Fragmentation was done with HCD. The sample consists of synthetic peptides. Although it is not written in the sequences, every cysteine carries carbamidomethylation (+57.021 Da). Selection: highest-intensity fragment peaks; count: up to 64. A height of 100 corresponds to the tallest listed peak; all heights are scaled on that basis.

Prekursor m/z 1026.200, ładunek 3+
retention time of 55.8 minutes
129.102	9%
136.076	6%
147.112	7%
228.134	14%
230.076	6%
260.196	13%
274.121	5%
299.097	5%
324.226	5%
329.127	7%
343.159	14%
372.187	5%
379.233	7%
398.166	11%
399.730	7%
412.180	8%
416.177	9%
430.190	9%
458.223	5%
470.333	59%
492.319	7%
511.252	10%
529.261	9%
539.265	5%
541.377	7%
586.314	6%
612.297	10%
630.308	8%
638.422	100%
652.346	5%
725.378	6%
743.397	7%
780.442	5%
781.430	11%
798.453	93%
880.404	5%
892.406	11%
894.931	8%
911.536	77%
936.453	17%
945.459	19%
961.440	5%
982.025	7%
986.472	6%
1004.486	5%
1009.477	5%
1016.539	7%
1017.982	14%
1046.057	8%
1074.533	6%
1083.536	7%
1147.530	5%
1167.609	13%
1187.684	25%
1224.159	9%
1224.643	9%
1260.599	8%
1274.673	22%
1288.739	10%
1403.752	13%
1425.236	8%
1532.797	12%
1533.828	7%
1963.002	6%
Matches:
- INDSVTLNEKPFSVEDTYLLCPAPILK	0.99
Formula: C139H222N32O44S; Share of listed intensity explained: 88%
Explained peaks: 129.102 -> y1-H2O | 136.076 -> imm Y | 147.112 -> y1 | 228.134 -> b2 | 230.076 -> int. ND | 260.196 -> y2 | 274.121 -> int. LC | 324.226 -> int. PIL | 329.127 -> int. CPA | 343.159 -> b3 | 372.187 -> int. NEK | 379.233 -> int. PAPI | 399.730 -> y7^2+ | 412.180 -> b4-H2O | 416.177 -> int. NDSV | 430.190 -> b4 | 458.223 -> int. TLNE | 470.333 -> y4 | 492.319 -> int. PAPIL | 511.252 -> b5-H2O | 529.261 -> b5 | 541.377 -> y5 | 612.297 -> b6-H2O | 630.308 -> b6 | 638.422 -> y6 | 725.378 -> b7-H2O | 743.397 -> b7 | 781.430 -> y7-NH3 | 798.453 -> y7 | 894.931 -> b16^2+ | 911.536 -> y8 | 936.453 -> b17-H2O^2+ | 945.459 -> b17^2+ | 982.025 -> y17^2+ | 986.472 -> b9 | 1017.982 -> b18-H2O^2+ | 1046.057 -> y18^2+ | 1074.533 -> b19-H2O^2+ | 1083.536 -> b19^2+ | 1167.609 -> y20^2+ | 1187.684 -> y10 | 1224.159 -> y21^2+ | 1274.673 -> y22^2+ | 1288.739 -> y11 | 1403.752 -> y12 | 1425.236 -> y25^2+ | 1532.797 -> y13 | 1963.002 -> y17